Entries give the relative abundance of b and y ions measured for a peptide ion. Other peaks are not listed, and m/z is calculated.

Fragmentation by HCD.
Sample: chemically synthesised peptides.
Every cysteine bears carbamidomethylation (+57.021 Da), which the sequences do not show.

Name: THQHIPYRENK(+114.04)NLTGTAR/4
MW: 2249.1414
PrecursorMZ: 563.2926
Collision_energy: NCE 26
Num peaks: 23
175.119 50 y1
239.114 170 b2
309.161 280 b5^2
347.204 60 y3
367.172 60 b3
404.225 500 y4
504.231 410 b4
505.273 859 y5
506.924 50 b11^3
544.938 190 b12^3
545.285 400 y13^3
582.633 490 b13^3
616.315 190 b14^3
617.315 200 b5
618.357 230 y6
628.666 70 y15^3
638.813 40 b10^2
671.352 110 y16^3
732.400 60 y7
759.882 70 b11^2
816.903 150 b12^2
817.424 999 y13^2
873.966 50 y14^2

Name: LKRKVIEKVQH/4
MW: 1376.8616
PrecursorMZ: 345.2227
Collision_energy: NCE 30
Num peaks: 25
156.077 999 y1
192.106 50 y3^2
242.186 10 b2
256.153 60 y4^2
263.695 40 b4^2
284.135 120 y2
313.229 190 b5^2
320.674 20 y5^2
365.585 30 b9^3
369.771 120 b6^2
377.216 120 y6^2
379.568 120 y9^3
383.204 300 y3
398.287 30 b3
422.266 759 y10^3
426.751 20 y7^2
434.292 160 b7^2
498.340 70 b8^2
511.299 180 y4
526.382 60 b4
625.451 130 b5
640.341 160 y5
738.535 40 b6
753.425 40 y6
867.577 50 b7

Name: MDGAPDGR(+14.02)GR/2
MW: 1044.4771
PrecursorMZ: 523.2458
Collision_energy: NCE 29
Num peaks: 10
247.075 30 b2
304.096 80 b3
336.183 100 y6^2
371.701 20 y7^2
375.133 50 b4
400.212 999 y8^2
457.726 30 y9^2
459.279 100 y4
587.213 20 b6
671.358 30 y6

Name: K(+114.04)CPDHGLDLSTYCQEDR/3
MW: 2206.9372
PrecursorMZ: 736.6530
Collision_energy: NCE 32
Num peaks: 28
175.119 360 y1
290.146 150 y2
354.142 100 y5^2
376.661 90 b5^2
403.176 160 b2
405.172 270 b6^2
419.188 150 y3
435.674 80 y6^2
461.714 60 b7^2
519.227 659 b8^2
547.247 300 y4
575.769 130 b9^2
619.285 70 b10^2
707.278 999 y5
752.314 80 b5
797.352 90 y13^2
809.336 80 b6
870.341 879 y6
903.392 210 y15^2
922.420 90 b7
971.389 759 y7
1037.447 280 b8
1058.421 939 y8
1150.531 100 b9
1171.505 360 y9
1286.532 270 y10
1399.616 90 y11
1456.637 170 y12

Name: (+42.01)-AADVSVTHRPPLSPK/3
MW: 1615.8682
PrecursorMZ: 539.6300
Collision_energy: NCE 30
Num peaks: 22
147.113 30 y1
185.092 160 b2
244.166 150 y2
300.119 250 b3
319.697 10 y6^2
331.198 50 y3
397.748 20 y7^2
399.187 50 b4
466.277 70 y8^2
486.219 20 b5
516.801 190 y9^2
566.335 160 y10^2
609.851 999 y11^2
638.387 160 y6
643.846 10 b12^2
659.385 579 y12^2
687.362 40 b13^2
716.899 679 y13^2
752.418 549 y14^2
794.488 30 y7
931.547 50 y8
1032.595 70 y9

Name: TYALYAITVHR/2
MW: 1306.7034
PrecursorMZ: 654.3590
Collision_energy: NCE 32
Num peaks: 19
175.119 160 y1
265.118 769 b2
312.178 100 y2
336.155 999 b3
348.711 10 y6^2
411.246 90 y3
430.243 80 y7^2
449.239 120 b4
486.785 50 y8^2
512.294 300 y4
522.303 90 y9^2
603.835 20 y10^2
612.303 20 b5
625.378 340 y5
683.340 20 b6
696.415 679 y6
859.478 849 y7
972.562 310 y8
1043.600 440 y9

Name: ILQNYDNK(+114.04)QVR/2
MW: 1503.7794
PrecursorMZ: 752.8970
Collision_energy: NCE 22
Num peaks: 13
175.119 250 y1
227.175 290 b2
355.234 380 b3
402.246 260 y3
469.277 170 b4
632.340 280 b5
639.813 999 y9^2
696.355 529 y10^2
758.427 280 y5
873.454 589 y6
1036.517 310 y7
1150.560 769 y8
1278.619 180 y9

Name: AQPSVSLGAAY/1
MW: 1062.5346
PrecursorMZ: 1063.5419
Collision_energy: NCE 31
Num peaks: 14
200.103 999 b2
253.118 110 y2
297.156 110 b3
324.155 60 y3
384.188 110 b4
483.256 220 b5
494.261 140 y5
570.288 190 b6
581.293 230 y6
683.372 709 b7
740.394 120 b8
811.431 300 b9
864.446 809 y9
882.468 80 b10

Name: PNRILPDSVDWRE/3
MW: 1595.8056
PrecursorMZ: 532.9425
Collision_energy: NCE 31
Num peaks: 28
148.060 120 y1
184.606 20 b3^2
212.103 10 b2
241.148 150 b4^2
297.690 380 b5^2
303.138 30 y4^2
304.162 60 y2
346.216 130 b6^2
352.672 40 y5^2
368.204 120 b3
403.730 220 b7^2
447.246 210 b8^2
481.288 250 b4
490.241 859 y3
496.780 20 b9^2
502.228 300 y8^2
554.293 60 b10^2
558.770 20 y9^2
594.372 809 b5
605.268 999 y4
693.362 40 y11^2
704.336 190 y5
750.384 150 y12^2
791.368 370 y6
806.452 190 b7
893.484 240 b8
906.395 240 y7
1003.448 290 y8

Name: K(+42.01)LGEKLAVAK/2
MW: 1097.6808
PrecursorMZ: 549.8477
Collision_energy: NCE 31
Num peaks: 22
147.113 260 y1
218.150 380 y2
284.197 220 b2
317.218 90 y3
341.218 90 b3
388.255 90 y4
391.742 30 b7^2
408.253 80 y8^2
441.276 30 b8^2
464.795 130 y9^2
470.261 90 b4
476.795 10 b9^2
501.340 90 y5
598.356 200 b5
629.434 120 y6
711.440 140 b6
758.477 50 y7
782.477 260 b7
815.499 999 y8
881.545 290 b8
928.583 250 y9
952.583 170 b9

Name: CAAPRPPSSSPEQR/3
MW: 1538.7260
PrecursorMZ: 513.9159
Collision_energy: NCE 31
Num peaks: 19
175.119 40 y1
232.075 210 b2
265.140 40 y4^2
303.112 150 b3
303.178 120 y2
432.220 20 y3
492.741 60 y9^2
529.273 100 y4
570.791 40 y10^2
616.305 30 y5
619.318 839 y11^2
654.836 999 y12^2
690.355 410 y13^2
703.337 30 y6
790.369 20 y7
887.422 20 y8
924.436 10 b9
984.474 120 y9
1011.468 10 b10

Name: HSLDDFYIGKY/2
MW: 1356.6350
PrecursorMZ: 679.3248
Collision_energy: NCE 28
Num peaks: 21
182.081 290 y1
225.098 519 b2
310.176 410 y2
338.182 80 b3
367.198 839 y3
439.688 40 b7^2
453.209 140 b4
480.282 250 y4
568.236 260 b5
588.788 70 b10^2
643.345 100 y5
715.305 470 b6
790.413 160 y6
878.368 999 b7
905.440 90 y7
991.452 909 b8
1020.467 200 y8
1048.473 509 b9
1133.551 300 y9
1176.568 70 b10
1220.583 430 y10